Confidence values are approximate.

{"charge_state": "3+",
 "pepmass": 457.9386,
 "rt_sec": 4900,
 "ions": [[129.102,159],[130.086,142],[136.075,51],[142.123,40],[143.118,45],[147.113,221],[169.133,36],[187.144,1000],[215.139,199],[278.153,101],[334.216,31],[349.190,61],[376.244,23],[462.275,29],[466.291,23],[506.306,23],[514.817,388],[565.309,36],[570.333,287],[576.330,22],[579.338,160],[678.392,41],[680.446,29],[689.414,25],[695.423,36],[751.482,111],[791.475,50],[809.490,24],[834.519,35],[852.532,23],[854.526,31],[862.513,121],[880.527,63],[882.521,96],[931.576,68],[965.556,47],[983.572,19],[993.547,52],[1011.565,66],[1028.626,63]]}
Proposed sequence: TIEPSLRILAMK (0.99)
Molecular formula: C61H110N16O17S | Theoretical neutral mass: 1370.7956 Da | Source protein: Ubiquitin-ribosomal protein eL40 fusion protein (LOC113497311, A0A7E5VWF0) | Residues: 77-88 | Species: Trichoplusia ni | Termini: one end was not made by the enzyme | Order taken from the database: T1-I2, S5-I8
Matched peaks:
147.11 y1
278.15 y2
349.19 y3
462.28 y4
931.58 y8
466.29 y8^2
1028.63 y9
514.82 y9^2
579.34 y10^2
215.14 b2
129.10 y1-18
130.09 y1-17
506.31 y9-17^2
570.33 y10-18^2
187.14 a2
680.45 int(PSLRIL)

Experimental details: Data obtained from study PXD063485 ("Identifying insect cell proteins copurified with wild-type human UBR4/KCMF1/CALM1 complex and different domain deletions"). The material is from Trichoplusia ni. Sample conditions: strain: High Five cells; material: purified recombinant human UBR4/KCMF1/CALM1 complex with copurified insect proteins; extract: HisTrap affinity and size-exclusion purification. Protease for the digest: trypsin. Instrument and fragmentation method: Orbitrap Exploris 480, HCD.